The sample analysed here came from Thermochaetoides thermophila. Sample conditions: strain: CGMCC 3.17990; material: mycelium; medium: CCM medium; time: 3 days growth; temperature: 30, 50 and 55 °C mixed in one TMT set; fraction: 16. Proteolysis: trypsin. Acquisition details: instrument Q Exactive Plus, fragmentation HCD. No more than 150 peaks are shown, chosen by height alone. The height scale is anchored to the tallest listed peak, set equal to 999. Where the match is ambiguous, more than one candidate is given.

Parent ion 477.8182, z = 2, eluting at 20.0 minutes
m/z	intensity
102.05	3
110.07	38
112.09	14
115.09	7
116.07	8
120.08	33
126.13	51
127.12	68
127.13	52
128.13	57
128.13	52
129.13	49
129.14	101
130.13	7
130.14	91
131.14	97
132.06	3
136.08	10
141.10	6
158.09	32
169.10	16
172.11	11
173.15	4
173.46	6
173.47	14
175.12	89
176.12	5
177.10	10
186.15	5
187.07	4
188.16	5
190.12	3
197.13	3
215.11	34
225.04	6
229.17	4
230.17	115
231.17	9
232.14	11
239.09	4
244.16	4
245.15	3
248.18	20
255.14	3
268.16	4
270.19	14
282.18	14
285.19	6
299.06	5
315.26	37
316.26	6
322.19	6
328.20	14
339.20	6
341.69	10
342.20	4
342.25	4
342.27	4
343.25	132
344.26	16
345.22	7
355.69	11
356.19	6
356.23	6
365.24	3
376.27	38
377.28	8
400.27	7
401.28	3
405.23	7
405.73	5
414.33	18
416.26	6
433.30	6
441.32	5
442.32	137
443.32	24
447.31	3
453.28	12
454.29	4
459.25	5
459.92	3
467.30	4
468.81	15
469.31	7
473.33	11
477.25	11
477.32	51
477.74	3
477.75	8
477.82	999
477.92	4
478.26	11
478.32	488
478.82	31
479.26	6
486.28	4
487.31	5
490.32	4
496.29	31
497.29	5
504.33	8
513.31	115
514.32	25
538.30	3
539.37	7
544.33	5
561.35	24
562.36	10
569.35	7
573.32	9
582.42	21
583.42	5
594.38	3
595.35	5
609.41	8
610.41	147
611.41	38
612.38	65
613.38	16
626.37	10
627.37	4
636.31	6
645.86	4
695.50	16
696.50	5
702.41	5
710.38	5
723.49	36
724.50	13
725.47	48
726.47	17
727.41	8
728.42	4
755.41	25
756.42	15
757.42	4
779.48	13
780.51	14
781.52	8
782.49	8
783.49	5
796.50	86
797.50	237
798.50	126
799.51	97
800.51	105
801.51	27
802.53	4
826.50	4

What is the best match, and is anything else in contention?
(tmt)-LVPAIGR (prob. 0.99)

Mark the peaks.
112.09 Imm-R-NH3, 126.13 tag reporter, 127.12 tag reporter, 127.13 tag reporter, 128.13 tag reporter, 128.13 tag reporter, 129.13 tag reporter, 129.14 tag reporter, 130.13 tag reporter, 130.14 tag reporter, 131.14 tag reporter, 141.10 int(PA-CO), 158.09 y1-NH3, 169.10 int(PA), 175.12 y1, 176.12 y1 isotope, 197.13 int(VP), 215.11 y2-NH3, 230.17 intact tag, 231.17 intact tag isotope, 232.14 y2, 268.16 int(VPA), 282.18 int(PAI), 315.26 a1, 316.26 a1 isotope, 328.20 y3-NH3, 339.20 int(PAIG), 343.25 b1, 344.26 b1 isotope, 345.22 y3, 414.33 a2, 416.26 y4, 442.32 b2, 443.32 b2 isotope, 468.81 prec-H2O++, 469.31 prec-H2O++ isotope, 477.82 prec++, 478.32 prec++ isotope, 478.82 prec++ 2nd isotope, 496.29 y5-NH3, 497.29 y5-NH3 isotope, 513.31 y5, 514.32 y5 isotope, 539.37 b3, 582.42 a4, 583.42 a4 isotope, 595.35 y6-NH3, 610.41 b4, 611.41 b4 isotope, 612.38 y6, 613.38 y6 isotope, 695.50 a5, 696.50 a5 isotope, 723.49 b5, 724.50 b5 isotope, 780.51 b6, 781.52 b6 isotope

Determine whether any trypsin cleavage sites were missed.
No missed cleavages.

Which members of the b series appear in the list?
b1, b2, b3, b4, b5 and b6.